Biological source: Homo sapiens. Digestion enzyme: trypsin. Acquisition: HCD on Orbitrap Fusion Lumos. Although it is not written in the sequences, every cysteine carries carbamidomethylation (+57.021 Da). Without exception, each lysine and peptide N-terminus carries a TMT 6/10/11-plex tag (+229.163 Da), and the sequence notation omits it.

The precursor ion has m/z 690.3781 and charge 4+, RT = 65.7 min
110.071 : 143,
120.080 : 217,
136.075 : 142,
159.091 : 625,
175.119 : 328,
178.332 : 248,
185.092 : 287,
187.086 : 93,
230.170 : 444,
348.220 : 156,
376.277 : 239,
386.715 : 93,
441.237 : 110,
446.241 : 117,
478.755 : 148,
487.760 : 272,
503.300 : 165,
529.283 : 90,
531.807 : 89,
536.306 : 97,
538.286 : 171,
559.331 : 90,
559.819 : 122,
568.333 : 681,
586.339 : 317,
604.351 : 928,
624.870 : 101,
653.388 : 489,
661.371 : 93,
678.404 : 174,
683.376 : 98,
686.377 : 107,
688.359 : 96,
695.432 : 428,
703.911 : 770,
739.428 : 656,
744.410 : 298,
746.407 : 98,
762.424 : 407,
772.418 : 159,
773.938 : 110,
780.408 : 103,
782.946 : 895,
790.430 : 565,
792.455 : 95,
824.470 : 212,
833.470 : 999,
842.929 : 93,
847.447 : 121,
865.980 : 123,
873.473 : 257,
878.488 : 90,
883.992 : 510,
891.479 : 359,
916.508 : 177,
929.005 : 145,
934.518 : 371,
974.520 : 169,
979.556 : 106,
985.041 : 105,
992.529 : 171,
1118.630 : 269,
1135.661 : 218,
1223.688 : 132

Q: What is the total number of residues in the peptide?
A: 24 residues long.

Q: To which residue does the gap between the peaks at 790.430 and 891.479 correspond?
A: The interval measures 101.049 and matches threonine (T), residue mass 101.048.

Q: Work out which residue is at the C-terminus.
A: Arginine (R)

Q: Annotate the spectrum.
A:
- 159.091: immonium W
- 175.119: y1
- 230.170: tag ion
- 348.220: y6++
- 441.237: internal PTLE
- 503.300: b3
- 538.286: internal PTLEP
- 559.331: y10-H2O++
- 559.819: y10-NH3++
- 568.333: y10++
- 586.339: b4-H2O
- 604.351: b4
- 624.870: y11++
- 653.388: y12++
- 678.404: y6-NH3
- 695.432: y6
- 703.911: y13++
- 739.428: y14++
- 772.418: b5-H2O
- 773.938: y15-H2O++
- 782.946: y15++
- 790.430: b5
- 824.470: y7
- 833.470: y16++
- 873.473: b6-H2O
- 883.992: y17++
- 891.479: b6
- 934.518: y18++
- 974.520: b7-H2O
- 985.041: y19++
- 992.529: b7
- 1118.630: y10-NH3
- 1135.661: y10

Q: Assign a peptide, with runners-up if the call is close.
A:
1) VSSTWTTTTSATGLPTLEPAPVRR, very high

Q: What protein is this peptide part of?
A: cGMP-inhibited 3',5'-cyclic phosphodiesterase 3A (PDE3A, Q14432), residues 437 to 460.

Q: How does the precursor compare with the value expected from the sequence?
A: -1.1 ppm, based on a calculated m/z of 690.3789.

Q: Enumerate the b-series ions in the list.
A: b3, b4, b5, b6 and b7.